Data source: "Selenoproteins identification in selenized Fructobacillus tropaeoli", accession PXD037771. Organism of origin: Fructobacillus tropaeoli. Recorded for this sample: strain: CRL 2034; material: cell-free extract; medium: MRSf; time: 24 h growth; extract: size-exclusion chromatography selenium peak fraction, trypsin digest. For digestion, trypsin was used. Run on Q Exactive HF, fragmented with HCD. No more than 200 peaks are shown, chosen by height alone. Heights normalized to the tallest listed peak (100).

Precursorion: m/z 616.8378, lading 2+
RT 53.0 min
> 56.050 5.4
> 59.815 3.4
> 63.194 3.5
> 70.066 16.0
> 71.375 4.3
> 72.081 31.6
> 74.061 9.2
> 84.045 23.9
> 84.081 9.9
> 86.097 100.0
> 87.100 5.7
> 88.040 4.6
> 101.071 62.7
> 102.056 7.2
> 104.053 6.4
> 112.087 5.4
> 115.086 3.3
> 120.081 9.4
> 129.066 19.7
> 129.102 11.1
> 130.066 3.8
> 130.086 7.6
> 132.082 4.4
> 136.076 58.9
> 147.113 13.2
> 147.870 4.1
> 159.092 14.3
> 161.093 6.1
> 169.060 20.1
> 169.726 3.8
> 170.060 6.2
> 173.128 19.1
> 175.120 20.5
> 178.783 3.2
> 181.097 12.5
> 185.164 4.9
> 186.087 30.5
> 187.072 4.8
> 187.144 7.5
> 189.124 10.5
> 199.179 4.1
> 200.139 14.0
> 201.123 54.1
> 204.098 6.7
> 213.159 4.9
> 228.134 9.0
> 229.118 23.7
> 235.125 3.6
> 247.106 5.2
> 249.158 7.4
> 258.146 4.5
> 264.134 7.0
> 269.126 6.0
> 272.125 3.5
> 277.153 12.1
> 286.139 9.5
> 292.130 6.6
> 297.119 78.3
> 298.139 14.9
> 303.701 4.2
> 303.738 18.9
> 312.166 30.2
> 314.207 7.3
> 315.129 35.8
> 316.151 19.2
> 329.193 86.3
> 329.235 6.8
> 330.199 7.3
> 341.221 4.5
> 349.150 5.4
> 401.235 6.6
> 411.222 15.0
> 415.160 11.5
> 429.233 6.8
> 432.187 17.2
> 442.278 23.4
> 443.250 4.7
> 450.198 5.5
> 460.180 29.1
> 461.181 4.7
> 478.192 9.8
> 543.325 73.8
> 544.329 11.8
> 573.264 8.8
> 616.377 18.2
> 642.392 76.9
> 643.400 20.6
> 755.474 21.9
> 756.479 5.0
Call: EGQYLVTIPGR
Confidence: 99%
Other contenders: none
Modifications: none
Error: +4.0 ppm
Bonds covered: 8 of 10
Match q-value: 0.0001
Order not shown by the fragments: E1-G2, P9-G10
Peak labels: {"86.097": "imm L/I", "329.193": "y3", "297.119": "b3-H2O", "642.392": "y6", "543.325": "y5", "101.071": "imm Q", "136.076": "imm Y", "201.123": "VT internal", "315.129": "b3", "72.081": "imm V", "186.087": "GQ internal", "312.166": "y3-NH3", "460.180": "b4-H2O", "84.045": "imm E-H2O", "442.278": "y4", "755.474": "y7", "643.400": "y6 isotope", "175.120": "y1", "169.060": "b2-H2O", "173.128": "VT-CO internal", "70.066": "imm P", "277.153": "YL internal", "544.329": "y5 isotope", "478.192": "b4", "74.061": "imm T", "573.264": "b5-H2O", "249.158": "YL-CO internal", "330.199": "y3 isotope", "314.207": "LVT internal", "102.056": "a1", "264.134": "QY-CO internal", "292.130": "QY internal", "87.100": "imm L/I isotope", "450.198": "a4", "349.150": "GQY internal", "112.087": "imm R-NH3", "756.479": "y7 isotope", "213.159": "LV internal", "185.164": "LV-CO internal", "187.072": "b2", "461.181": "b4-H2O isotope"}